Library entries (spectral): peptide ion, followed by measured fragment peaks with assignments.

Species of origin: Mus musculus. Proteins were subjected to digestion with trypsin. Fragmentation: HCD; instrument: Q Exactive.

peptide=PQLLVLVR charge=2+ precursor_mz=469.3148
70.06|4
70.07|100 imm. P
72.08|21 imm. V
84.04|4 imm. Q-NH3
84.08|8
86.10|79 imm. L/I
86.10|4
92.16|6
92.17|18
101.07|7 imm. Q
110.07|6
115.09|13
120.08|25
129.10|15
136.08|14
143.12|5
147.11|6
155.07|5
159.09|7
169.13|12
175.12|15 y1
197.13|8
198.12|7 a2
226.12|32 b2
229.16|21
260.20|6
339.20|8 b3
387.27|7 y3
412.23|6
453.77|4
460.23|5
486.34|7 y4
546.86|4
599.42|10 y5
627.32|7
712.50|21 y6
713.38|5
720.74|4
840.57|9 y7
959.08|4
Match probability: 0.99